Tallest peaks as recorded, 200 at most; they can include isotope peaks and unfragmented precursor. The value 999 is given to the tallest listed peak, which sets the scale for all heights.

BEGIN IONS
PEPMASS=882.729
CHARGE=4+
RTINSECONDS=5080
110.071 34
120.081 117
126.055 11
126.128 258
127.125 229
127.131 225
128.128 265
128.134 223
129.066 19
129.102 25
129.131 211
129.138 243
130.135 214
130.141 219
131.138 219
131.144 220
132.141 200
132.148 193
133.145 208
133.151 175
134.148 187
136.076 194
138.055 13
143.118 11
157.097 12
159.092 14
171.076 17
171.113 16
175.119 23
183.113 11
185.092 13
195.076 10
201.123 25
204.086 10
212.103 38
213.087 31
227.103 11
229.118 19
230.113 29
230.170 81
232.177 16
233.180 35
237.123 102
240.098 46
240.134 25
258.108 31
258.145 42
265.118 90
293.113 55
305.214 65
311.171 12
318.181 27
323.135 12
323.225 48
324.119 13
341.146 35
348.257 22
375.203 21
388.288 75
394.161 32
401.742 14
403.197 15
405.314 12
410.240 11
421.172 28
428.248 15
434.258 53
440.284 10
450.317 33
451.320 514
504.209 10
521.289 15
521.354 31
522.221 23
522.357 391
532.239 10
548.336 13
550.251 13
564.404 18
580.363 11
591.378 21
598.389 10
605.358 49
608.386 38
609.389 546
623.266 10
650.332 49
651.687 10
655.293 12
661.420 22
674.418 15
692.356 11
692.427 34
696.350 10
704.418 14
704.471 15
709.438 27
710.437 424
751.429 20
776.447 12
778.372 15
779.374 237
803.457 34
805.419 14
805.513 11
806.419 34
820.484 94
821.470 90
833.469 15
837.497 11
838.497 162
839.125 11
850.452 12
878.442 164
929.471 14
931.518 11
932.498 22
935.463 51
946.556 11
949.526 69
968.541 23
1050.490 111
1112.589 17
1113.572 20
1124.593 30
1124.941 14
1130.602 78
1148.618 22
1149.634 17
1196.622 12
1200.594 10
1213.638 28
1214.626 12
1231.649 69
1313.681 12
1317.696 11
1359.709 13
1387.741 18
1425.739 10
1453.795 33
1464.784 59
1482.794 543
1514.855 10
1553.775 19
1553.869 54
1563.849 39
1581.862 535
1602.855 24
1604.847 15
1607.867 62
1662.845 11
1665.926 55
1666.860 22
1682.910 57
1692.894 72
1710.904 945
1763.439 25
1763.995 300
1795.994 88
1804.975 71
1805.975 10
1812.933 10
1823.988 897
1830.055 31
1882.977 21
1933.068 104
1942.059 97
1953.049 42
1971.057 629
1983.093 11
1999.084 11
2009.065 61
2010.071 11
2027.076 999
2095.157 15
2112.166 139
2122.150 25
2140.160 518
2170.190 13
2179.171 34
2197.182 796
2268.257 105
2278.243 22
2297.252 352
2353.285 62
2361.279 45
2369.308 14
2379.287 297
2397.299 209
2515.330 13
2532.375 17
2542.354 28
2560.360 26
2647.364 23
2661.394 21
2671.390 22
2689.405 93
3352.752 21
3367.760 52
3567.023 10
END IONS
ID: [TMTpro]-ESEEVGDK[TMTpro]VELFGLGVTYEQTSAK[TMTpro] (99%)
Modified residues: a TMTpro tag on the N-terminus, a TMTpro tag on K8 and a TMTpro tag on K24; Elemental formula: C138[13C]21H254N30[15N]6O52; Cleavages seen: 20 of 23; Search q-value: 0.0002; Species: Rattus norvegicus; Observed mass: 3526.887 Da; Residues the ladder does not order: G13-L14, G15-V16, Y18-E19
Assigned peaks: 120.08 [immonium F]; 126.13 [reporter ion]; 127.13 [reporter ion]; 127.13 [reporter ion]; 128.13 [reporter ion]; 128.13 [reporter ion]; 129.10 [VG-CO internal]; 129.13 [reporter ion]; 129.14 [reporter ion]; 130.14 [reporter ion]; 130.14 [reporter ion]; 131.14 [reporter ion]; 131.14 [reporter ion]; 132.14 [reporter ion]; 132.15 [reporter ion]; 133.15 [reporter ion]; 133.15 [reporter ion]; 134.15 [reporter ion]; 136.08 [immonium Y]; 143.12 [GL-CO internal]; 157.10 [VG internal]; 171.11 [GL internal]; 183.11 [VT-H2O internal]; 201.12 [VT internal]; 212.10 [QT-H2O internal]; 229.12 [EV internal]; 230.11 [QT internal]; 237.12 [TY-CO internal]; 240.10 [EQ-H2O internal]; 240.13 [GVT-H2O internal]; 258.11 [EQ internal]; 258.15 [GVT internal]; 265.12 [TY internal]; 293.11 [YE internal]; 305.21 [intact tag]; 318.18 [LFG internal]; 375.20 [FGLG internal]; 394.16 [TYE internal]; 421.17 [YEQ internal]; 434.26 [b1]; 451.32 [y1]; 521.29 [b2]; 522.22 [TYEQ internal]; 522.36 [y2]; 548.34 [DK[TMTpro] internal]; 591.38 [y3-H2O]; 605.36 [GDK[TMTpro] internal]; 609.39 [y3]; 650.33 [b3]; 661.42 [K[TMTpro]VE internal]; 692.43 [y4-H2O]; 710.44 [y4]; 776.45 [DK[TMTpro]VE internal]; 779.37 [b4]; 820.48 [y5-H2O]; 821.47 [y5-NH3]; 838.50 [y5]; 850.45 [a5]; 878.44 [b5]; 935.46 [b6]; 949.53 [y6-H2O]; 1050.49 [b7]; 1112.59 [y7-H2O]; 1113.57 [y7-NH3]; 1130.60 [y7]; 1213.64 [y8-H2O]; 1214.63 [y8-NH3]; 1231.65 [y8]; 1313.68 [y9-NH3]; 1387.74 [y10]; 1464.78 [b8-H2O]; 1482.79 [b8]; 1553.87 [a9]; 1563.85 [b9-H2O]; 1581.86 [b9]; 1682.91 [a10]; 1692.89 [b10-H2O]; 1710.90 [b10]; 1795.99 [a11]; 1823.99 [b11]; 1953.05 [b12-H2O]; 1971.06 [b12]; 2297.25 [b16]

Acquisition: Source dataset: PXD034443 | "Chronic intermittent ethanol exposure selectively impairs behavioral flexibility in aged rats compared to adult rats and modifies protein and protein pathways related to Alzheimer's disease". In terms of species, the sample is from Rattus norvegicus. Sample conditions: material: hippocampus; time: young adult (8 weeks old at start); tmt mix: ethanol gavage and water gavage rats; fraction: 24. Enzymatic digestion was performed using trypsin. The measurements were made on Q Exactive HF.